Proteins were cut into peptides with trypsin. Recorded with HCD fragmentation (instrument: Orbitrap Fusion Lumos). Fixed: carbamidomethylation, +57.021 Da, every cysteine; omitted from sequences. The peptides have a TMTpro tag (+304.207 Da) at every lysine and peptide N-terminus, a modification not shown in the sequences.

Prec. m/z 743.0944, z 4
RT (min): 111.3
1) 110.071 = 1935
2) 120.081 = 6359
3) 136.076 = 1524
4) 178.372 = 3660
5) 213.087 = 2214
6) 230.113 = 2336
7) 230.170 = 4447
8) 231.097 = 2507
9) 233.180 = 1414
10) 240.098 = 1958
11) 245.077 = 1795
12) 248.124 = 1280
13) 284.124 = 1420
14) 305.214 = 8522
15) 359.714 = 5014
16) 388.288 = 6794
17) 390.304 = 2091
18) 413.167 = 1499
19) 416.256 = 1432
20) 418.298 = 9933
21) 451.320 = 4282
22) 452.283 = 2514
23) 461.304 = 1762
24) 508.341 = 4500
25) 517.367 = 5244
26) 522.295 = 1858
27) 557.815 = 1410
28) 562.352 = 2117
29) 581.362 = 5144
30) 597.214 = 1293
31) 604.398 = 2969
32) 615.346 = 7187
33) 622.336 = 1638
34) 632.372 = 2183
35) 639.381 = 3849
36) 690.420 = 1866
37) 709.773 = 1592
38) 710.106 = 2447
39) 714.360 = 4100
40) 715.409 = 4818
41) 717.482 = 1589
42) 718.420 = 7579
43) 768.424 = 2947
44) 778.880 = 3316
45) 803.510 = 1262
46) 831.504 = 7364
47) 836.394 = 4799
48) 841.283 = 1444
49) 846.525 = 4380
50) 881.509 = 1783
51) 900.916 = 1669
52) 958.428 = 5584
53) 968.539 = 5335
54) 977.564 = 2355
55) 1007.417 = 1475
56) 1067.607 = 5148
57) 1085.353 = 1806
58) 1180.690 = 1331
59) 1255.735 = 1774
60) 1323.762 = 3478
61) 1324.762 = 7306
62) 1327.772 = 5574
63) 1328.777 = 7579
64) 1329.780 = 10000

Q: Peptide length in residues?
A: The peptide is 19 residues long.

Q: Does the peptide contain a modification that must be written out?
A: Yes. To be listed: phosphorylation on S9.

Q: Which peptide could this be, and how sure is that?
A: IYHLPDAES[Phospho]DEDEDFKEQT [99%]

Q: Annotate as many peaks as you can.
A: [(110.071, "immonium H"), (120.081, "immonium F"), (136.076, "immonium Y"), (230.113, "y2-H2O"), (231.097, "y2-NH3"), (248.124, "y2"), (284.124, "PDA internal"), (305.214, "cleaved tag"), (359.714, "b3(2+)"), (390.304, "a1"), (413.167, "PDAE internal"), (416.256, "b4(2+)"), (418.298, "b1"), (522.295, "b6(2+)"), (557.815, "b7(2+)"), (581.362, "b2"), (622.336, "b8(2+)"), (690.420, "a3"), (714.360, "b10-H3PO4(2+)"), (718.420, "b3"), (778.880, "b11-H3PO4(2+)"), (803.510, "a4"), (831.504, "b4"), (836.394, "b12-H3PO4(2+)"), (900.916, "b13-H3PO4(2+)"), (958.428, "b14-H3PO4(2+)"), (1007.417, "b14(2+)")]

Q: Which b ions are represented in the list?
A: b1, b2, b3, b4, b6, b7, b8 and b14.

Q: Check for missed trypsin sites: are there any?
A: 1 (after K16).

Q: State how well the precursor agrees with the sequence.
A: The error is -0.9 ppm, given a calculated m/z of 743.0951.

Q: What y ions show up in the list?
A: y2.